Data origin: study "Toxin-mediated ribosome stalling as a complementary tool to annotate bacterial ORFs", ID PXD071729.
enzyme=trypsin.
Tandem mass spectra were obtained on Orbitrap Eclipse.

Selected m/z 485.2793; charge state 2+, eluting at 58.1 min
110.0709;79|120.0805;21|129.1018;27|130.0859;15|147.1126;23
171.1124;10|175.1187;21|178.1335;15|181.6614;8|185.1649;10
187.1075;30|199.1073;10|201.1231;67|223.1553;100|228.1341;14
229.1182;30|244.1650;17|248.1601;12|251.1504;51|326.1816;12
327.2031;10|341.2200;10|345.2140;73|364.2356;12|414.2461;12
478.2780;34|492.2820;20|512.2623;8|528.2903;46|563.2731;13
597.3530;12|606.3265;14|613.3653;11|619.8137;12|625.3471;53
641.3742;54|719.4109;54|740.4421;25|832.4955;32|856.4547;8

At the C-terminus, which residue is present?
It is lysine (K).

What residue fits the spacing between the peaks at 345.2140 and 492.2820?
Observed 147.0680, residue mass 147.0684, matched to phenylalanine (F).

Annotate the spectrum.
110.0709 → imm. H
120.0805 → imm. F
129.1018 → y(1)-H2O
130.0859 → y(1)-NH3
147.1126 → y(1)
171.1124 → internal PT-CO
199.1073 → internal PT
223.1553 → a(2)
228.1341 → internal IN
248.1601 → y(2)
251.1504 → b(2)
327.2031 → y(3)-H2O
341.2200 → internal IIN
345.2140 → y(3)
364.2356 → b(3)
478.2780 → b(4)
492.2820 → y(4)
597.3530 → a(5)
606.3265 → y(5)
625.3471 → b(5)
719.4109 → y(6)
832.4955 → y(7)

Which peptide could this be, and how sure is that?
HIINFPTK
Estimated confidence: 99%
Likely interfering peptide: DLVINAPAR [z=2] - y(1) 175.1187, b(2) 229.1182, y(4) 414.2461, y(5) 528.2903, y(6) 641.3742, y(7) 740.4421